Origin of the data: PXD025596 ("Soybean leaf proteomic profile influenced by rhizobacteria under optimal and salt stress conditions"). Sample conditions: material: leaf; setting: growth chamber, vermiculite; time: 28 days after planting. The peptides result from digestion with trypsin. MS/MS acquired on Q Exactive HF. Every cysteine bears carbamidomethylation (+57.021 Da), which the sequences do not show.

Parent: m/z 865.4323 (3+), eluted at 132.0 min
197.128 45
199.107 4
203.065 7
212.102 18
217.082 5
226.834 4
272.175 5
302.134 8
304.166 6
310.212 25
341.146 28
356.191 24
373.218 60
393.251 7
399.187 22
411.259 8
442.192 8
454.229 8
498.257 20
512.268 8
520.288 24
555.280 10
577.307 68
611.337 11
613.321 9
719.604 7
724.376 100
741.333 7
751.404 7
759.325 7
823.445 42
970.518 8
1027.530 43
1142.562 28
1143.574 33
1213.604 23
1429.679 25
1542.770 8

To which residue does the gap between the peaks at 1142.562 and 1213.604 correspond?
The residue matching the gap of 71.042 is alanine (A), residue mass 71.037.

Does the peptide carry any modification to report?
No, nothing to report.

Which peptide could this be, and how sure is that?
SDVPVITPNELSEADGFVFGFPTR, 0.99

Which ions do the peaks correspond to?
373.22 is y(3); 520.29 is y(4); 577.31 is y(5); 724.38 is y(6); 823.45 is y(7); 970.52 is y(8); 1027.53 is y(9); 1142.56 is y(10); 1213.60 is y(11); 1429.68 is y(13); 1542.77 is y(14); 203.07 is b(2); 302.13 is b(3); 399.19 is b(4); 498.26 is b(5); 611.34 is b(6); 356.19 is y(3)-NH3; 197.13 is int. VP; 199.11 is int. TP; 212.10 is int. PN; 217.08 is int. SE; 304.17 is int. GFV; 310.21 is int. PVI; 341.15 is int. PNE; 411.26 is int. PVIT; 442.19 is int. TPNE; 454.23 is int. PNEL; 1143.57 is y(10) 13C

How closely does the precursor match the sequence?
Theory gives m/z 865.4306; the error is then +1.9 ppm.

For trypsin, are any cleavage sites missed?
No site was missed.

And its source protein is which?
NAD(P)H dehydrogenase (quinone) (LOC100499870, C6SXL2), residues 58 to 81; it is shared, with other genes numbering 3.

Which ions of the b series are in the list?
b2, b3, b4, b5 and b6.